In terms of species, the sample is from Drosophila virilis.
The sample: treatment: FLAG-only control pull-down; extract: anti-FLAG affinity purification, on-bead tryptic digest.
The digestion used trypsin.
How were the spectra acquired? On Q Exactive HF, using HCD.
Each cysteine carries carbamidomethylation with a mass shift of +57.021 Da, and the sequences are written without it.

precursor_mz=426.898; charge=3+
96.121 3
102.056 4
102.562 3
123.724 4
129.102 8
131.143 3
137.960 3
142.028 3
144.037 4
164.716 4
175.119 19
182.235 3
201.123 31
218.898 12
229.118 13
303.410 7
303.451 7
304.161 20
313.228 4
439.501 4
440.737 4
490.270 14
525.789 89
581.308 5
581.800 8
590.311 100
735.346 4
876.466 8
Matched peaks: 102.056 E immonium, 175.119 y1, 201.123 a2, 229.118 b2, 304.161 y2, 440.737 y6++, 490.270 y7++, 525.789 y8++, 581.308 y9-H2O++, 581.800 y9-NH3++, 590.311 y9++, 735.346 y5-NH3
Best hit: VEAVKRYEER (0.99)
PTMs: none
Elemental formula: C55H91N17O18
Theoretical neutral mass: 1277.6728 Da
Organism: Drosophila virilis